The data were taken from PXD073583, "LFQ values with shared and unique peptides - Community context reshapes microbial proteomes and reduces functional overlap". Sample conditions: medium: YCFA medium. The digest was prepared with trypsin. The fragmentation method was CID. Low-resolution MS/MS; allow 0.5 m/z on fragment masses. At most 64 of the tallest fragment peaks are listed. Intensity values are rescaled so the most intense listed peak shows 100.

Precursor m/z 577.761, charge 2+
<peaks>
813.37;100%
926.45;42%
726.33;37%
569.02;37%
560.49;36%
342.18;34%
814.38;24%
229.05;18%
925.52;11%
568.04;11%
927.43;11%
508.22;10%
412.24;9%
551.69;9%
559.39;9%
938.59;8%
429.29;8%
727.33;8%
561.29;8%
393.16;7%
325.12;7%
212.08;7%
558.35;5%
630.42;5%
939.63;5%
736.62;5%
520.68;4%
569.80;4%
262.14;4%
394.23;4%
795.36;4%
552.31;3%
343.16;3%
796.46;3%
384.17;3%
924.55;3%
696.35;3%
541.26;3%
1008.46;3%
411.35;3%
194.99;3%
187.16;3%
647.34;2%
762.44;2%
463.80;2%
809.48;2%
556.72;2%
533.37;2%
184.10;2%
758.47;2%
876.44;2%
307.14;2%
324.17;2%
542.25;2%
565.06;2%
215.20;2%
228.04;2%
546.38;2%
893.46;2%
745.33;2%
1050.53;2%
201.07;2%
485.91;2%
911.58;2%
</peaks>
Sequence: NNLSFADMDK
Posterior probability: 0.99
Other contenders: n/a
Precursor neutral mass: 1153.507 Da
Peak assignments:
m/z 813.37: y(7)
m/z 926.45: y(8)
m/z 726.33: y(6)
m/z 569.02: p-H2O++
m/z 342.18: b(3)
m/z 814.38: y(7) iso1
m/z 229.05: b(2)
m/z 927.43: y(8) iso1
m/z 508.22: y(4)
m/z 412.24: b(4)-NH3
m/z 559.39: b(5)-NH3
m/z 429.29: b(4)
m/z 727.33: y(6) iso1
m/z 393.16: y(3)
m/z 325.12: b(3)-NH3
m/z 212.08: b(2)-NH3
m/z 558.35: b(5)-H2O
m/z 630.42: b(6)-NH3
m/z 262.14: y(2)
m/z 795.36: y(7)-H2O
m/z 1008.46: b(9)
m/z 411.35: b(4)-H2O
m/z 647.34: b(6)
m/z 762.44: b(7)
m/z 463.80: y(8)++
m/z 876.44: b(8)-NH3
m/z 324.17: b(3)-H2O
m/z 893.46: b(8)
m/z 745.33: b(7)-NH3
m/z 201.07: a(2)